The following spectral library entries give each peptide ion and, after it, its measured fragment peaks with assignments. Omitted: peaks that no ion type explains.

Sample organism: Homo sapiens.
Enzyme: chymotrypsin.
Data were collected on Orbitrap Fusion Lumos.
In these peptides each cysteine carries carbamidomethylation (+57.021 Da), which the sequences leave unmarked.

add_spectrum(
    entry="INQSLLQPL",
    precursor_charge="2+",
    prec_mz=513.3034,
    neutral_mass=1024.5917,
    productMz=[101.071, 132.102, 201.123, 216.097, 228.134, 229.154, 242.150, 243.109, 296.196, 311.170, 312.128, 314.207, 329.183, 330.142, 339.164, 339.202, 340.186, 355.235, 356.192, 357.214, 425.212, 426.198, 442.265, 443.222, 528.312, 538.297, 539.281, 556.308, 651.383, 652.367, 669.392, 779.444, 780.428, 797.448],
    intensity=[57, 44, 14, 11, 32, 1000, 40, 53, 19, 13, 21, 23, 14, 17, 11, 44, 17, 13, 41, 11, 60, 29, 24, 48, 18, 33, 40, 88, 12, 21, 33, 12, 21, 30],
    ion=["Imm-Q", "y1", "internal-SL", "internal-QS", "b2", "y2", "internal-LQ", "internal-NQ", "internal-SLL-H2O", "internal-QSL-H2O", "internal-NQS-H2O", "internal-SLL", "internal-QSL", "internal-NQS", "b3-NH3", "y3-H2O", "y3-NH3", "internal-LLQ", "b3", "y3", "b4-H2O", "b4-NH3", "internal-QSLL", "b4", "a5", "b5-H2O", "b5-NH3", "b5", "b6-H2O", "b6-NH3", "b6", "b7-H2O", "b7-NH3", "b7"]
)
Confidence: confident